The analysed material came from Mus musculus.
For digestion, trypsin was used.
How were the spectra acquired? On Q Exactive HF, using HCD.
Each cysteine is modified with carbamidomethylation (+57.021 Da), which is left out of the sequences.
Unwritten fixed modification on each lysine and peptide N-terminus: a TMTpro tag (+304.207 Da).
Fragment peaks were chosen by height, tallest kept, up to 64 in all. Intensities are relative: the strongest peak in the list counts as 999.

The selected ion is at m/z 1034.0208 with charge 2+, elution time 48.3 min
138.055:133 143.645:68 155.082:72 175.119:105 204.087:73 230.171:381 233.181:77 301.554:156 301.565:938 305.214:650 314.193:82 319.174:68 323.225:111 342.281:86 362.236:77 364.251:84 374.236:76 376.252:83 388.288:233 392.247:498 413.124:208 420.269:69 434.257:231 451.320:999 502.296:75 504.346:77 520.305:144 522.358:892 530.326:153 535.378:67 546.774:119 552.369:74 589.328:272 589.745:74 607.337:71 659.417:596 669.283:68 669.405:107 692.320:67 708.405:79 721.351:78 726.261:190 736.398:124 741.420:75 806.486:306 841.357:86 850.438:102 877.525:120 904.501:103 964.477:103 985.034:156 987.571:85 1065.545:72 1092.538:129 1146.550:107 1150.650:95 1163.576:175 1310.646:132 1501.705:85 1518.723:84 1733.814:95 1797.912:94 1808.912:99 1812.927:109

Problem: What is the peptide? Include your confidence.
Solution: SQS(+79.97)FNNQAFHAK, probability 99%

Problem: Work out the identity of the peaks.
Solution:
305.21: tag ion
364.25: a1
392.25: b1
451.32: y1
502.30: b2-18
504.35: y2-18
520.31: b2
522.36: y2
589.33: b3-98
659.42: y3
736.40: b4-98
806.49: y4
850.44: b5-98
877.53: y5
964.48: b6-98
985.03: parent-98^2
1092.54: b7-98
1163.58: b8-98
1310.65: b9-98

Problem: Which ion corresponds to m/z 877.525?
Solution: The peak at m/z 877.525 belongs to y5, i.e. the last 5 residues (AFHAK), charge 1+.

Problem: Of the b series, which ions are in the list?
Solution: b1 and b2.

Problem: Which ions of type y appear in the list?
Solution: y1, y2, y3, y4 and y5.

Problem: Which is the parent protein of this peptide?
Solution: Serine/threonine-protein phosphatase 4 regulatory subunit 4 (Ppp4r4, Q8C0Y0), residues 775 to 786.